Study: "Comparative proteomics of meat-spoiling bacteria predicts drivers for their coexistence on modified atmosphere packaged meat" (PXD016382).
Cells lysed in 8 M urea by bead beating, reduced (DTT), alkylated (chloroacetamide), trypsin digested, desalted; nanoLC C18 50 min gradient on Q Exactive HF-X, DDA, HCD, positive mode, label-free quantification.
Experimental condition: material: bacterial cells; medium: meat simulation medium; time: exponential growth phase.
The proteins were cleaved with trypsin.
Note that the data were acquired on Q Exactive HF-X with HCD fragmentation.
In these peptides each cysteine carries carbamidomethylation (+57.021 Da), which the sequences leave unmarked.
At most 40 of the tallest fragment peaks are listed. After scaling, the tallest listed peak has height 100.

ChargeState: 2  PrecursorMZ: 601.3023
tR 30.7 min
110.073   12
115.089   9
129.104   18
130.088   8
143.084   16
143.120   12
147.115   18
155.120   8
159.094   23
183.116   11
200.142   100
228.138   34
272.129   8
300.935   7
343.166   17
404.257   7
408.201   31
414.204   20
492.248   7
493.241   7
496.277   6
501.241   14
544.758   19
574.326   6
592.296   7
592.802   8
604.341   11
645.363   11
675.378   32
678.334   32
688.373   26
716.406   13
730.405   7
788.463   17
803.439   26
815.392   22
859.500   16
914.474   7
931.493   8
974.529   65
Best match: ISWHGQSCVK
Confidence: confident
Modified residues: only the fixed ones | Molecular formula: C52H80N16O15S | Calculated mass: 1200.5710 Da | Cleavages seen: 5 of 9 | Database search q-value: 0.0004 | Residues whose order the peaks leave open: G5-V9
What each peak is: 110.073 = H immonium | 129.104 = y1-18 | 130.088 = y1-17 | 147.115 = y1 | 159.094 = W immonium | 183.116 = b2-18 | 408.201 = y7^2 | 501.241 = y8^2 | 544.758 = y9^2 | 592.296 = prec-18^2 | 592.802 = prec-18^2+i | 678.334 = y6 | 815.392 = y7
Likely interfering peptide: NIDAIAAEKEK (2+, m/z 601.34): 228.138 = b2 | 343.166 = b3 | 404.257 = y3 | 414.204 = b4 | 604.341 = y5 | 675.378 = y6 | 788.463 = y7 | 859.500 = y8 | 974.529 = y9